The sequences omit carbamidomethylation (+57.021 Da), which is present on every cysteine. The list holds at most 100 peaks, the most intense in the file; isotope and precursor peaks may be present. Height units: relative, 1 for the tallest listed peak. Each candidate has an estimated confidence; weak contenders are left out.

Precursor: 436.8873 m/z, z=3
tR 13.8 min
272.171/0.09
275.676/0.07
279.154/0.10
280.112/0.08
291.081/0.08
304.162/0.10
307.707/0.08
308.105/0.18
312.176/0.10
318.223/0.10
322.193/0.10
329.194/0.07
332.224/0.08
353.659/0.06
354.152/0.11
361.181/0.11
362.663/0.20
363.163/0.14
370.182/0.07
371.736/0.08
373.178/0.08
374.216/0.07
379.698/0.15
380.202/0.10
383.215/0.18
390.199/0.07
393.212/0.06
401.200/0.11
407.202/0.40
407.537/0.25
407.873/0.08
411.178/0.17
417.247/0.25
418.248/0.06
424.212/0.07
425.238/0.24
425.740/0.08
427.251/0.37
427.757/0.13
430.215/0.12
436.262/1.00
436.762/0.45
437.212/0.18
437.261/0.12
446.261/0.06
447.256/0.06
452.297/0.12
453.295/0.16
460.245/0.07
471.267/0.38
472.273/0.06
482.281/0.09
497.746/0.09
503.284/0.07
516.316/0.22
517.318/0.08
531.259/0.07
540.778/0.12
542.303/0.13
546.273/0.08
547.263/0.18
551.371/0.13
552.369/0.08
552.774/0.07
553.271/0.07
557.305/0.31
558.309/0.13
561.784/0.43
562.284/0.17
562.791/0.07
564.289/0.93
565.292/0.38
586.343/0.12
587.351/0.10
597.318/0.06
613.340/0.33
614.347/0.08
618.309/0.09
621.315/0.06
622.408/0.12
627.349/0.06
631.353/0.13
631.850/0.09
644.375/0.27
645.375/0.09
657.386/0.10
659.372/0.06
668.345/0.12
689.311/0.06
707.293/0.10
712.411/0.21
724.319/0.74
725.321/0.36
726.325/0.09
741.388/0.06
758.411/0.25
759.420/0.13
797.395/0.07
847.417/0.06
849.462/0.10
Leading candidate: GECIHVAAPQAR
Probability correct: 0.90
Modified residues: only the fixed ones
Formula: C54H89N19O17S
Calculated mass: 1307.6405 Da
Share of listed intensity explained: 11%
Bonds covered: 6 of 11
From protein: Fructokinase (cscK, Q1D7T3)
Position in protein: 249-260
Stretches of unproven order: G1-I4, Q10-R12
Annotation:
| m/z | ion |
|---|---|
| 471.27 | y4 |
| 613.34 | y6 |
| 425.24 | y8^2 |
| 712.41 | y7 |
| 542.30 | y5 |
| 849.46 | y8 |
| 614.35 | y6 iso1 |
| 425.74 | y8^2 iso1 |
| 374.22 | y3 |
| 472.27 | y4 iso1 |

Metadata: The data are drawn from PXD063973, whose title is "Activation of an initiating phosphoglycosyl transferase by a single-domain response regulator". The origin of the sample is Myxococcus xanthus DK 1622. Experimental condition: strain: DK1622 background; material: cells. Digestion of the proteins employed trypsin. Run on Orbitrap Exploris 480, fragmented with HCD.